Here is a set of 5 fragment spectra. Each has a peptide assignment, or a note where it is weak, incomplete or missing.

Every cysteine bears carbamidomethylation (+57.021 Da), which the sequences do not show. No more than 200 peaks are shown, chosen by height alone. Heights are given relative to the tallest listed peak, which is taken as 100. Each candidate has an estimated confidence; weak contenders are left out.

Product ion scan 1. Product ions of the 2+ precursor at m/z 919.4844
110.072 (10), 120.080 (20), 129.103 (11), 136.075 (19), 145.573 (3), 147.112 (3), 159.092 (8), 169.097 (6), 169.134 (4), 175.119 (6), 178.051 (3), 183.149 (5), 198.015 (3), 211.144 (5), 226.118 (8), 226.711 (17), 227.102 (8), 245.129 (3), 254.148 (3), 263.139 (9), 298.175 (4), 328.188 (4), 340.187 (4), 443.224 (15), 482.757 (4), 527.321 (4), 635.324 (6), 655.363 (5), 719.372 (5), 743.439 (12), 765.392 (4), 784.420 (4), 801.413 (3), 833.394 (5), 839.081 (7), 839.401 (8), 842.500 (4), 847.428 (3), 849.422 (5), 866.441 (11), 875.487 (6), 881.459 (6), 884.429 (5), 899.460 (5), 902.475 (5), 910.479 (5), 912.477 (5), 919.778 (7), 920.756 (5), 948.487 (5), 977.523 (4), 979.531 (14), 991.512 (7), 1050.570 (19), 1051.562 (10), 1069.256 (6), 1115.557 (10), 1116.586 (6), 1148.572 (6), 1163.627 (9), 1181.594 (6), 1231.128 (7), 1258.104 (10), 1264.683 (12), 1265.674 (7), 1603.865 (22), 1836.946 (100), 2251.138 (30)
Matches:
- AYPELTLAIFSEISQR: 99%
Theoretical neutral mass: 1836.9622 Da
Backbone bonds with an ion: 8 of 15
Ion assignments:
175.119: y(1)
719.372: y(6)
866.441: y(7)
979.531: y(8)
1050.570: y(9)
1163.627: y(10)
1264.683: y(11)
1603.865: y(14)
849.422: y(7)-NH3
910.479: precursor-H2O++
340.187: internal PEL
120.080: imm F
136.075: imm Y

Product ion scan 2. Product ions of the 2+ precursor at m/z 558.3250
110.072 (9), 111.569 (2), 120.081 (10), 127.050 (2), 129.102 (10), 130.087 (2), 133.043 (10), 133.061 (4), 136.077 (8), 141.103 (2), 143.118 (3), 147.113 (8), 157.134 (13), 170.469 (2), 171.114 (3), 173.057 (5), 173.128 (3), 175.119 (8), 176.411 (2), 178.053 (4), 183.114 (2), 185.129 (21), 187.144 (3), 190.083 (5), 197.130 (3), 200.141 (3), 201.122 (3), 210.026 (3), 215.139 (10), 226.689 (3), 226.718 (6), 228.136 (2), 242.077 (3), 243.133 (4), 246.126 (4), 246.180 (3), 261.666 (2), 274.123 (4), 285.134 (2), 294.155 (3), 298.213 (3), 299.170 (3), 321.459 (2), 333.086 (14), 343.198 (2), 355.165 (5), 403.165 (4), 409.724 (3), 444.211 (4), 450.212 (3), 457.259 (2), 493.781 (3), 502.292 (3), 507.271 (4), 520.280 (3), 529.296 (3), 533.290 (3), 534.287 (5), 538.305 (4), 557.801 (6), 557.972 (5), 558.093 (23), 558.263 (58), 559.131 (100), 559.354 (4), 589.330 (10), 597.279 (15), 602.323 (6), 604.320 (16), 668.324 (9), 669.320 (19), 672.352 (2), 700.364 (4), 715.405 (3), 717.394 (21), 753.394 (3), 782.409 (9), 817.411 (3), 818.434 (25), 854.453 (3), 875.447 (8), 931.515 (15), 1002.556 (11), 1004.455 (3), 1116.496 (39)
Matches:
- IALTQSAANVK: 99%
Theoretical neutral mass: 1114.6346 Da
Backbone bonds with an ion: 8 of 10
Ion assignments:
147.113: y(1)
246.180: y(2)
502.292: y(5)
589.330: y(6)
717.394: y(7)
818.434: y(8)
409.724: y(8)++
931.515: y(9)
1002.556: y(10)
185.129: b(2)
298.213: b(3)
129.102: y(1)-H2O
130.087: y(1)-NH3
343.198: y(3)-NH3
700.364: y(7)-NH3
457.259: y(9)-H2O++
157.134: a(2)

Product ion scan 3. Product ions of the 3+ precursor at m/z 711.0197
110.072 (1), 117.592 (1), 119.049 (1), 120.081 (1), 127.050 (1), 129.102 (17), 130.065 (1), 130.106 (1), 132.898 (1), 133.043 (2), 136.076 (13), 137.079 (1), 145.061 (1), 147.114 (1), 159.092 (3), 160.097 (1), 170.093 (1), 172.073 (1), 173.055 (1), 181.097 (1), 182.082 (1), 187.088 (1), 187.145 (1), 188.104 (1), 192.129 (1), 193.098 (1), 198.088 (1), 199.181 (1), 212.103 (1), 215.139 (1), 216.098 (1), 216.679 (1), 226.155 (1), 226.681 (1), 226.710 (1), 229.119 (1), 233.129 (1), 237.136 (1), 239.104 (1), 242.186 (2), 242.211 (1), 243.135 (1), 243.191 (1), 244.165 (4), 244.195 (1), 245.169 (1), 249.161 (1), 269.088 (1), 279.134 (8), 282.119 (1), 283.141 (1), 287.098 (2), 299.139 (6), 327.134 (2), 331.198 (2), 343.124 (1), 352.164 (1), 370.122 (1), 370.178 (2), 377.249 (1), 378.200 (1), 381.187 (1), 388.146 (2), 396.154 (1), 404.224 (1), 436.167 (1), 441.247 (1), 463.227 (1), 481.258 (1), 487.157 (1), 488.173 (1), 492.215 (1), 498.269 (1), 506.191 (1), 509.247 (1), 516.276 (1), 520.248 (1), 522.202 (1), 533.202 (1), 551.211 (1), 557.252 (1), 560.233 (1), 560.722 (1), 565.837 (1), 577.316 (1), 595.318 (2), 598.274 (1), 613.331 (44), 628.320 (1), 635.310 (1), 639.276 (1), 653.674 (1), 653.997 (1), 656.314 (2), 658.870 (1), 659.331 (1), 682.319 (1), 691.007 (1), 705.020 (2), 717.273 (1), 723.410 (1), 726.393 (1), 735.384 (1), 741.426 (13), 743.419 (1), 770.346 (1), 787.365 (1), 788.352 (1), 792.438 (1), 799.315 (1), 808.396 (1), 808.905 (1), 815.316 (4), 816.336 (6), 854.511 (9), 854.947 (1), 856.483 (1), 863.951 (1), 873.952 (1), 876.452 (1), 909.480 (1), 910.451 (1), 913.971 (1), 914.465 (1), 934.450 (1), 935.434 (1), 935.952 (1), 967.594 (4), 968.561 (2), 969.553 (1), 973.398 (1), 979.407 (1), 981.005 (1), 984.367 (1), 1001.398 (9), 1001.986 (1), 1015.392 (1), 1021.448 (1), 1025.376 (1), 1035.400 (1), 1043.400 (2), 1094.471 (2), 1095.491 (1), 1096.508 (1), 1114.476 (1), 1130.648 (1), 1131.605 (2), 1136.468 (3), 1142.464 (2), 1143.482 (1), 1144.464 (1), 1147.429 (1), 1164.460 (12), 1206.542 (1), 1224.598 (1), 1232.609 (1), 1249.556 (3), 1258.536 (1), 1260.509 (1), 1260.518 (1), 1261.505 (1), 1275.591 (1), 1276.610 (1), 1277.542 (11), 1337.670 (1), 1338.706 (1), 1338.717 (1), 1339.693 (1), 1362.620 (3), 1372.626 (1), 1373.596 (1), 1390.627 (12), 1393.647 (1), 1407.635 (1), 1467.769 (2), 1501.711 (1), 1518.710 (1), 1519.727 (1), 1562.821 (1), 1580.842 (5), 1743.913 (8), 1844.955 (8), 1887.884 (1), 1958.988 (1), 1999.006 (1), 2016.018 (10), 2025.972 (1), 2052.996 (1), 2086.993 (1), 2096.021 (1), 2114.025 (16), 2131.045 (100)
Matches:
- KPRCGVPDSGGFM[Oxidation]LTPGNPK: 50%
- KPRCGVPDSGGFM[Oxidation]LPTGNPK: 10%
Ion assignments for the first candidate:
147.114: y(1)
244.165: y(2)
613.331: y(6)
1001.986: y(19)++
226.155: b(2)
910.451: b(8)
1518.710: b(14)
1887.884: b(18)
129.102: y(1)-H2O
595.318: y(6)-H2O
1501.711: b(14)-NH3
935.434: b(18)-H2O++
705.020: precursor-H2O+++
2131.045: precursor
120.081: imm F
133.043: imm C(cam)
130.106: y(1)-H2O isotope
245.169: y(2) isotope

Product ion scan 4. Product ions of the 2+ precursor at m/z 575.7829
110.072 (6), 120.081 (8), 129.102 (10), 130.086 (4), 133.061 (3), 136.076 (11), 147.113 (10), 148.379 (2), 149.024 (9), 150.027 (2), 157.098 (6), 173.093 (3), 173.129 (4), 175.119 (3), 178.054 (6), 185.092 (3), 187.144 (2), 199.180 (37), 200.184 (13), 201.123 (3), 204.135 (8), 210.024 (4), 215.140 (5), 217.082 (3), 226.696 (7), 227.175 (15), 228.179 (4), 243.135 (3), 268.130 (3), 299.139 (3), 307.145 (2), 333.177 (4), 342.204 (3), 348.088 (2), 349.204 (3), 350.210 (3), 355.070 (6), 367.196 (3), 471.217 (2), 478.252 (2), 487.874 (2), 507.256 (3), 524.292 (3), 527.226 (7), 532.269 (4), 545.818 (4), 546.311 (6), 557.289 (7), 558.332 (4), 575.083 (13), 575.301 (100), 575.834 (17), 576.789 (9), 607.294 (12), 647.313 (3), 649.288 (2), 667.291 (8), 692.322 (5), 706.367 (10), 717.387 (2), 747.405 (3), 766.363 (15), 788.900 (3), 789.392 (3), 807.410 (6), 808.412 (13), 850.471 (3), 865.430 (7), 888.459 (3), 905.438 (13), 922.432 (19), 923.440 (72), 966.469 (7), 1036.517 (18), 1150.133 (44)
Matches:
- SPTVVCSLCK: 90%
Theoretical neutral mass: 1149.5522 Da
Backbone bonds with an ion: 8 of 9
Ion assignments:
147.113: y(1)
307.145: y(2)
507.256: y(4)
667.291: y(5)
766.363: y(6)
865.430: y(7)
966.469: y(8)
532.269: y(9)++
185.092: b(2)
129.102: y(1)-H2O
130.086: y(1)-NH3
649.288: y(5)-H2O
268.130: b(3)-H2O
367.196: b(4)-H2O
157.098: a(2)

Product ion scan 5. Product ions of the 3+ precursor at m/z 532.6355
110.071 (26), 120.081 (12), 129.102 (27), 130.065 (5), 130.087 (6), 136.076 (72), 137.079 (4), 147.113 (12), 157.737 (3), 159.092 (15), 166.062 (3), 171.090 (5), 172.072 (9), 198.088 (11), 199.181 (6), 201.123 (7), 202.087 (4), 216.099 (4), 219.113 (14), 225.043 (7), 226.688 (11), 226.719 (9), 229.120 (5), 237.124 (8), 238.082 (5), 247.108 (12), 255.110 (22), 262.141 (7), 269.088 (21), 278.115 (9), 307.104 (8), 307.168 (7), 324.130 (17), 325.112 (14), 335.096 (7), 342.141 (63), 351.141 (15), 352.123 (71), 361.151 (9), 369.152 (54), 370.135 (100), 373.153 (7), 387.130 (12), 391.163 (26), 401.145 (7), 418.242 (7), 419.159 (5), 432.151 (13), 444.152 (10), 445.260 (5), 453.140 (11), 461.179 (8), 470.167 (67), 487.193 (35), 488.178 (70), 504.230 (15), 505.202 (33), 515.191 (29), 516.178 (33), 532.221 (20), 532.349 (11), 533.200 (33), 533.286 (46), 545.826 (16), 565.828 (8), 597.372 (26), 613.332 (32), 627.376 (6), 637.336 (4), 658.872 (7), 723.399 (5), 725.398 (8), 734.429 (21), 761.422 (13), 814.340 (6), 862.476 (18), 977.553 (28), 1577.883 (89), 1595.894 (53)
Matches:
- RLDLVHTAALMLDK: 90%
Theoretical neutral mass: 1594.8865 Da
Backbone bonds with an ion: 7 of 13
Ion assignments:
147.113: y(1)
262.141: y(2)
761.422: y(7)
862.476: y(8)
597.372: b(5)
734.429: b(6)
418.242: b(7)++
977.553: b(9)
545.826: b(10)++
725.398: b(13)++
129.102: y(1)-H2O
130.087: y(1)-NH3
658.872: b(12)-H2O++
1595.894: precursor
110.071: imm H

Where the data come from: Biological source: Homo sapiens. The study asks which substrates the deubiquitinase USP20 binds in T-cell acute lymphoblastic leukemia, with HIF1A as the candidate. The enzyme used for digestion was trypsin. Note that the instrument was Orbitrap Exploris 480. Processing: isotope clusters collapsed and converted to charge 1; other peaks left as measured.